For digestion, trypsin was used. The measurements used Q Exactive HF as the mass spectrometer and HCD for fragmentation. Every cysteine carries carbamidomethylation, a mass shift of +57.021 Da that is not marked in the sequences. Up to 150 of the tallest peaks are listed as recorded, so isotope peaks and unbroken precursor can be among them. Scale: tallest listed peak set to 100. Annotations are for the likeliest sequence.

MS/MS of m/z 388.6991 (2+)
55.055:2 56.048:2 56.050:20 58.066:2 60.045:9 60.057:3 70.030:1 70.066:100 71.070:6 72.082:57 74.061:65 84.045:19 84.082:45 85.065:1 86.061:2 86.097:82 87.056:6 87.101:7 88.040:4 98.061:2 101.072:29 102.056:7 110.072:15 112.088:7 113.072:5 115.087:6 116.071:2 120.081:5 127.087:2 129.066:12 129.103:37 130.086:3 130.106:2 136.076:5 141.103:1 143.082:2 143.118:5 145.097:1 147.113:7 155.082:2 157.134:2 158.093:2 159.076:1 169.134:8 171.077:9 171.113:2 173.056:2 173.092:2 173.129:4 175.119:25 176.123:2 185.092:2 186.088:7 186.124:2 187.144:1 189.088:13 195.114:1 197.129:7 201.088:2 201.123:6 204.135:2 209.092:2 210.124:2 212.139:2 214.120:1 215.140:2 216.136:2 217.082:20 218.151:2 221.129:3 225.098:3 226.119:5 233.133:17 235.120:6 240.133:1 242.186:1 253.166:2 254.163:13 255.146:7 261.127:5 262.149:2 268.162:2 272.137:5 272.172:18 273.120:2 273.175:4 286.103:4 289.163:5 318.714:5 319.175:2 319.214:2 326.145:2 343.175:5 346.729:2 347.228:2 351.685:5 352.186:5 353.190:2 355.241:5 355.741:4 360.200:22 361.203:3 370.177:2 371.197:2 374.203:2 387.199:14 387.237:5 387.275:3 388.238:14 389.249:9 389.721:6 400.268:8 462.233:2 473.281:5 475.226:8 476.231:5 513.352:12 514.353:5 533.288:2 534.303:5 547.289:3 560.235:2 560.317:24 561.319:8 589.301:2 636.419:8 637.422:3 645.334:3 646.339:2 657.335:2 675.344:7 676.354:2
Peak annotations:
y1: 175.119
y2: 289.163
y3: 360.200
y4: 473.281
y5: 560.317
y6: 675.344
b2: 217.082
y1-17: 158.093
y2-17: 272.137
y3-17: 343.175
y6-18: 657.335
b3-18: 286.103
a1: 74.061
a2: 189.088
imm(S): 60.045
imm(L/I): 86.097
imm(N): 87.056
imm(D): 88.040
imm(R-17): 112.088
imm(L/I) M+1: 87.101
y1 M+1: 176.123
y3 M+1: 361.203
y5 M+1: 561.319
y6 M+1: 676.354
Assignment: TDSLANR (very likely, 95%)
Mods: none; Chemical formula: C30H53N11O13; Error: +1.6 ppm; Share of listed intensity explained: 31%; Bonds covered: 6 of 6; Source protein: Glutamate receptor ionotropic, kainate 1 (GRIK1, P39086); Taxon: Homo sapiens; Observed mass: 775.384 Da